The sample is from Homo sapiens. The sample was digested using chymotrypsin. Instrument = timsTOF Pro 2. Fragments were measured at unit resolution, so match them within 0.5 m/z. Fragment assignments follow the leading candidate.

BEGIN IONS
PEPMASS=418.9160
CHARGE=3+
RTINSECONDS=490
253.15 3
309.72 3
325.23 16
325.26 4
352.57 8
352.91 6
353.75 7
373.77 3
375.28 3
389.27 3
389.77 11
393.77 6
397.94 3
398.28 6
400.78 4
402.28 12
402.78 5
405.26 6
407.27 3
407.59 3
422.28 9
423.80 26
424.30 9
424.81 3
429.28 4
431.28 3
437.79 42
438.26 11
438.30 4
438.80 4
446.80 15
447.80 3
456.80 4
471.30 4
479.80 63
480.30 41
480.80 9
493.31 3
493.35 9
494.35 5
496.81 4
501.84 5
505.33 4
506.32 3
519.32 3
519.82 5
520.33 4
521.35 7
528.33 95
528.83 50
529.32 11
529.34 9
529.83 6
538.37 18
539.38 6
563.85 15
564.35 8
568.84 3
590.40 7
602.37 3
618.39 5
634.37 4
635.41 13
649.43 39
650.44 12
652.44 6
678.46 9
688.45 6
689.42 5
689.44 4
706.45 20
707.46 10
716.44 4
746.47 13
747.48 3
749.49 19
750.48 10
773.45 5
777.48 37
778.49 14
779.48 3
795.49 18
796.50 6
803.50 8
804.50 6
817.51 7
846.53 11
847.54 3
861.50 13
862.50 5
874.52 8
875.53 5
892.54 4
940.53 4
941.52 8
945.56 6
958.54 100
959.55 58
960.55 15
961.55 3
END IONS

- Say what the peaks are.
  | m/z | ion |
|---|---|
| 253.15 | y2 |
| 438.26 | y4 |
| 479.80 | y9^2 |
| 528.33 | y10^2 |
| 563.85 | y11^2 |
| 634.37 | y6 |
| 817.51 | b8 |
| 861.50 | y8 |
| 862.50 | y8 iso1 |
| 945.56 | b9 |
| 958.54 | y9 |
| 959.55 | y9 iso1 |

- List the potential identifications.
  1. KAPPARPVKGAY (confidence 0.99)

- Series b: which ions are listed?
  b8 and b9.

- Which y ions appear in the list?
  y2, y4, y6, y8, y9, y10 and y11.

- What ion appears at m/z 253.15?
  At m/z 253.15: y2, corresponding to the last 2 residues (AY), charge 1+.

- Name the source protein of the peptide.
  KH domain-containing, RNA-binding, signal transduction-associated protein 1 (KHDRBS1, Q07666), residues 424 to 435.